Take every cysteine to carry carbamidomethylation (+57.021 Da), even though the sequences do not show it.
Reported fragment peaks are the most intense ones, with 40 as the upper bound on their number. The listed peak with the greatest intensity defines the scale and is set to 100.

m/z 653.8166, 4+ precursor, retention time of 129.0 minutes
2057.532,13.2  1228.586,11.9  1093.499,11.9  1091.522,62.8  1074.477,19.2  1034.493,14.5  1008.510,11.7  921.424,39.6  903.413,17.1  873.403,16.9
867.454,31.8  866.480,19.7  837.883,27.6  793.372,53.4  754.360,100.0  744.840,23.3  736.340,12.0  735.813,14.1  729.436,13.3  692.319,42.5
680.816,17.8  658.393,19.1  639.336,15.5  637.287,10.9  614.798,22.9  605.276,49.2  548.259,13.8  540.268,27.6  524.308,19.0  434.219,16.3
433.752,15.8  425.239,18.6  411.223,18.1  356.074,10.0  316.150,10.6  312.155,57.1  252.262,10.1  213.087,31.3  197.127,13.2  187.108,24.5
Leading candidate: VPDVLDDLASVEMHGIQTSGNCVR
Certainty: 0.98
Modifications: only the fixed ones
Precursor mass error: +0.1 ppm
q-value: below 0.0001
Protein match: Sulfite reductase, beta subunit (Hemoprotein with two 4Fe-4S domains) (cysI, Q1LJI7)
Protein's organism: Cupriavidus metallidurans
Order taken from the database: V1-P2, S10-V11, E12-M13, C22-R24
Identified fragments: 187.108 = int(SV) | 197.127 = b2 | 213.087 = int(PD) | 312.155 = b3 | 316.150 = int(SVE) | 411.223 = b4 | 425.239 = int(PDVL) | 434.219 = y3 | 524.308 = b5 | 540.268 = int(PDVLD) | 548.259 = y4 | 605.276 = y5 | 614.798 = y11++ | 639.336 = b6 | 692.319 = y6 | 736.340 = b7-H2O | 744.840 = y13++ | 754.360 = b7 | 793.372 = y7 | 837.883 = y15++ | 867.454 = b8 | 873.403 = y16++ | 903.413 = y8-H2O | 921.424 = y8 | 1034.493 = y9 | 1091.522 = y10 | 1228.586 = y11

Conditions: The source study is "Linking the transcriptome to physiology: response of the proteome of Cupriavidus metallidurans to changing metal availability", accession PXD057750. The sample was prepared from Cupriavidus metallidurans CH34. Enzymatic digestion was performed using trypsin. Instrument used: Orbitrap Exploris 480. Fragmentation used: HCD.